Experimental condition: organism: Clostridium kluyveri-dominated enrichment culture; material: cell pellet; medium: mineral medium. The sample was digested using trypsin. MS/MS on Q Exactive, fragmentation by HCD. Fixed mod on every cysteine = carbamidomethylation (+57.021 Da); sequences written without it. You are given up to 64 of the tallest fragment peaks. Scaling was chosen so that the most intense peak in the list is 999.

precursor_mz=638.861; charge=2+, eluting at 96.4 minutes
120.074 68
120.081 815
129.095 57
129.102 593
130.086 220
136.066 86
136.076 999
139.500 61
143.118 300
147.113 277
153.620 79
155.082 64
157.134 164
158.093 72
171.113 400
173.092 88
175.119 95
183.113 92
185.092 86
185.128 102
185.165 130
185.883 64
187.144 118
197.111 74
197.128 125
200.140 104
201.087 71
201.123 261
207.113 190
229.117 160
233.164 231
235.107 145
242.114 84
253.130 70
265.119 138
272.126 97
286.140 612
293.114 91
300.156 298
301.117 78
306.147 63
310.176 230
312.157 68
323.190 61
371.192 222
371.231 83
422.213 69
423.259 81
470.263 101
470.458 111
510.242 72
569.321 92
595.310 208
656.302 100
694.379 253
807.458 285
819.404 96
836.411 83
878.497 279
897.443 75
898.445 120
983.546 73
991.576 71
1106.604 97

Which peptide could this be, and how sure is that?
VADLAIVGDLYK
Confidence: almost certain, 99%

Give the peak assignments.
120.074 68 ?
120.081 815 ?
129.095 57 ?
129.102 593 y1-H2O
130.086 220 y1-NH3
136.066 86 ?
136.076 999 Y immonium
139.500 61 ?
143.118 300 a2
147.113 277 y1
153.620 79 ?
155.082 64 ?
157.134 164 internal LA-CO
158.093 72 ?
171.113 400 b2
173.092 88 ?
175.119 95 ?
183.113 92 ?
185.092 86 ?
185.128 102 internal LA
185.165 130 ?
185.883 64 ?
187.144 118 ?
197.111 74 ?
197.128 125 ?
200.140 104 ?
201.087 71 ?
201.123 261 internal DL-CO
207.113 190 ?
229.117 160 internal DL
233.164 231 ?
235.107 145 ?
242.114 84 ?
253.130 70 ?
265.119 138 ?
272.126 97 internal VGD
286.140 612 b3
293.114 91 ?
300.156 298 internal ADL
301.117 78 ?
306.147 63 ?
310.176 230 y2
312.157 68 ?
323.190 61 ?
371.192 222 internal ADLA
371.231 83 ?
422.213 69 ?
423.259 81 y3
470.263 101 b5
470.458 111 ?
510.242 72 ?
569.321 92 ?
595.310 208 y5
656.302 100 ?
694.379 253 y6
807.458 285 y7
819.404 96 ?
836.411 83 ?
878.497 279 y8
897.443 75 ?
898.445 120 ?
983.546 73 ?
991.576 71 y9
1106.604 97 y10

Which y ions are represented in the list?
y1, y2, y3, y5, y6, y7, y8, y9 and y10.

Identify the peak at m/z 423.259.
m/z 423.259 is labelled y3, which refers to the last 3 residues (LYK), charge 1+.

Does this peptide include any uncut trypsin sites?
Zero.

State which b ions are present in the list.
b2, b3 and b5.